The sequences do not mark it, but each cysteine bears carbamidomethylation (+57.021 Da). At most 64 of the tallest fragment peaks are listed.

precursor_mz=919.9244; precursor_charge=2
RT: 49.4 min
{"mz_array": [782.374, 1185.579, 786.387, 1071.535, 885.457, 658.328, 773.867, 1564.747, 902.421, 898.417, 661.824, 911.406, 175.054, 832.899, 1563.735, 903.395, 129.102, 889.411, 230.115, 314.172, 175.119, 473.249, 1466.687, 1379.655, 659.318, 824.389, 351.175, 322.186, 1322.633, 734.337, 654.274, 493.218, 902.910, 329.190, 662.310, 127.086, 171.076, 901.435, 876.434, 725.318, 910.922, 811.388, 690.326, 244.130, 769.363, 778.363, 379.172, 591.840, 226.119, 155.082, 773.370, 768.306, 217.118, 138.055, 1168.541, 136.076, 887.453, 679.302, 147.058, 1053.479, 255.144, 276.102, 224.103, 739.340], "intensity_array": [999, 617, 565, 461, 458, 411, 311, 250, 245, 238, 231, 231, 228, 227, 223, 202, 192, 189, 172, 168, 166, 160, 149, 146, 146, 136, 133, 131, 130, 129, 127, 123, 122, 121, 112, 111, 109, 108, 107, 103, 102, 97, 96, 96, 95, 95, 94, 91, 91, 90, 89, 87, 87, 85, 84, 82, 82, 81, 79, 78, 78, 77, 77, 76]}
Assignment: [Carbamyl]-MTPSGHNWVQGQGSGPR
Certainty: high
Theoretical neutral mass: 1837.8278 Da
Residues the ladder does not order: G11-Q12, G13-S14, G15-P16
Marked peaks:
int. GP-CO: 127.086
a1: 147.058
int. GP: 155.082
b1: 175.054
y1: 175.119
y2-NH3: 255.144
b2: 276.102
y3: 329.190
int. PSGH: 379.172
y5: 473.249
int. PSGHN: 493.218
b6: 654.274
y7: 658.328
y12++: 661.824
y13++: 690.326
b7: 768.306
y8-NH3: 769.363
y15-H2O++: 773.370
y15-NH3++: 773.867
y15++: 782.374
y8: 786.387
y16-NH3++: 824.389
y16++: 832.899
y9: 885.457
precursor-H2O++: 910.922
precursor-NH3++: 911.406
y10: 1071.535
y11-NH3: 1168.541
y11: 1185.579
y12: 1322.633
y13: 1379.655
y14: 1466.687
y15: 1563.735
y15 13C: 1564.747

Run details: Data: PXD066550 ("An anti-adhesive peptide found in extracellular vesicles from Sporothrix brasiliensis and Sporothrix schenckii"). Material from Sporothrix sp. was analysed. The protein sample was treated with trypsin for digestion. The instrument was Orbitrap Exploris 480, and the fragmentation method was HCD.